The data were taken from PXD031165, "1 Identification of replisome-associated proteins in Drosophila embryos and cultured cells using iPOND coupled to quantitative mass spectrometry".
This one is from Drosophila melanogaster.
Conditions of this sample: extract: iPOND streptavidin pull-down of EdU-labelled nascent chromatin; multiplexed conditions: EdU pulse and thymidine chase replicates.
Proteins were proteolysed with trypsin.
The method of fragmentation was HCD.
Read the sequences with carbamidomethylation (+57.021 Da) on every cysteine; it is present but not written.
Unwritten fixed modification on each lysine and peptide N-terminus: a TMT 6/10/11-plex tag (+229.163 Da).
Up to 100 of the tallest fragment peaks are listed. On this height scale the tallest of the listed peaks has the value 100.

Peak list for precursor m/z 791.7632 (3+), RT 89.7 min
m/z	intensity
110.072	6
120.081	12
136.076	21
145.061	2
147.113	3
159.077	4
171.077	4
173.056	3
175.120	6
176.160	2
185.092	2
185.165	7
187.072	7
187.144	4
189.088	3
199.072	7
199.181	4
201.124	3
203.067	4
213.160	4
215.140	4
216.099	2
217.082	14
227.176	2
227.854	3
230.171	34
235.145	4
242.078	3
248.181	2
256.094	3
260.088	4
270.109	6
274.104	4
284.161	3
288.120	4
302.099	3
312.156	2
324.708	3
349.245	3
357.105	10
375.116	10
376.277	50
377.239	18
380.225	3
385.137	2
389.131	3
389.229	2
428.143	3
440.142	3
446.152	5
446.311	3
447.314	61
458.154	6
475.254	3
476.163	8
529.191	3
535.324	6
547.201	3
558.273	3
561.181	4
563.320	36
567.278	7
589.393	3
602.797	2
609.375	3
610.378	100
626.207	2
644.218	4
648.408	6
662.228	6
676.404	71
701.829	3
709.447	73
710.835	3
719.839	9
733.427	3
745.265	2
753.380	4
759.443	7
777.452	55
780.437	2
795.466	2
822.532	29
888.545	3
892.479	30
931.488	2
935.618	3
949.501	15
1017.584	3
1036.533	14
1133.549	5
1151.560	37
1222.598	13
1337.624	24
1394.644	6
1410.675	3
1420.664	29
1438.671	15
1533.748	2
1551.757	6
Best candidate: FWITN[+0.9840]GSDADTLIVYAK [99%]
Mods: deamidation on N5
Molecular formula: C105[13C]8H171N21[15N]2O32
Share of listed intensity explained: 84%
Backbone bonds with an ion: 16 of 16
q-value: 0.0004
Taxon: Drosophila melanogaster
Neutral mass: 2372.268 Da
Ions assigned: 610.378 = y3, 709.447 = y4, 676.404 = b3, 447.314 = y2, 777.452 = b4, 376.277 = y1, 1151.560 = b8, 563.320 = b2, 230.171 = whole tag, 892.479 = b5, 1420.664 = b11-18, 822.532 = y5, 1337.624 = b10, 136.076 = Imm-Y, 377.239 = b1, 1438.671 = b11, 949.501 = b6, 1036.533 = b7, 217.082 = int(TN[+0.9840]), 1222.598 = b9, 120.081 = Imm-F, 375.116 = int(N[+0.9840]GSD), 185.165 = int(IV-28), 759.443 = b4-18, 187.072 = int(DA), 199.072 = int(TN[+0.9840]-18), 270.109 = int(ADT-18), 648.408 = a3, 535.324 = a2, 1551.757 = b12, 1133.549 = b8-18, 159.077 = int(DA-28), 215.140 = int(IT), 187.144 = int(IT-28), 274.104 = int(TN[+0.9840]G), 260.088 = int(N[+0.9840]GS), 213.160 = int(IV), 203.067 = int(SD), 199.181 = int(LI-28), 288.120 = int(ADT), 302.099 = int(DAD), 389.131 = int(SDAD), 242.078 = int(N[+0.9840]GS-18), 256.094 = int(TN[+0.9840]G-18), 935.618 = y6, 189.088 = int(TN[+0.9840]-28), 1410.675 = a11, 349.245 = a1, 173.056 = int(N[+0.9840]G), 931.488 = b6-18, 1533.748 = b12-18, 227.176 = int(LI), 145.061 = int(GS)